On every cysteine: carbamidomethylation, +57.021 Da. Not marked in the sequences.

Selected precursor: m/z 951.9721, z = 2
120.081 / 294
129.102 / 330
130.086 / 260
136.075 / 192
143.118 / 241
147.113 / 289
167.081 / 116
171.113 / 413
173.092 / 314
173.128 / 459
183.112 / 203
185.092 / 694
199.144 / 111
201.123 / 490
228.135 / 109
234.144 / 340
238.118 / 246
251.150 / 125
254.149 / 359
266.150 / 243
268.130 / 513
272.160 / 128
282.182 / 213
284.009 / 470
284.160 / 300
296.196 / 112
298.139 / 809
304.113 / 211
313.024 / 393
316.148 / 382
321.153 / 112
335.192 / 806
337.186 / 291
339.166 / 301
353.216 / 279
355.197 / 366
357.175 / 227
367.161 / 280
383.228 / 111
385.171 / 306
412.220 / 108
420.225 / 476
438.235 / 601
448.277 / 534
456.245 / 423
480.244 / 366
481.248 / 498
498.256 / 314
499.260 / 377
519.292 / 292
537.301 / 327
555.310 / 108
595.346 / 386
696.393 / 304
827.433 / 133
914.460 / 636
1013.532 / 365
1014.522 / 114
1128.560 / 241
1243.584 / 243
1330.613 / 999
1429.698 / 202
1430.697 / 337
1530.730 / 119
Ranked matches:
* VATTTVSDDVSMTFITSK: very high
PTMs: none | Chemical formula: C81H135N19O31S | Theoretical neutral mass: 1901.9292 Da | Precursor error: +0.2 ppm | Explained intensity: 49% | Bond coverage: 16 of 17 | Taxon: Homo sapiens | Measured neutral mass: 1901.930 Da | Residues whose order the peaks leave open: V1-A2
Assignments: 120.081 immonium F; 129.102 y1-H2O; 130.086 y1-NH3; 143.118 a2; 147.113 y1; 171.113 b2; 173.092 AT internal; 173.128 TV-CO internal; 183.112 TV-H2O internal; 201.123 TV internal; 234.144 y2; 254.149 b3-H2O; 272.160 b3; 335.192 y3; 355.197 b4-H2O; 448.277 y4; 456.245 b5-H2O; 555.310 b6-H2O; 595.346 y5; 696.393 y6; 827.433 y7; 914.460 y8; 1013.532 y9; 1128.560 y10; 1243.584 y11; 1330.613 y12; 1429.698 y13; 1430.697 y13 isotope; 1530.730 y14

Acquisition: The sample is from Homo sapiens. The experiment used HCD for fragmentation.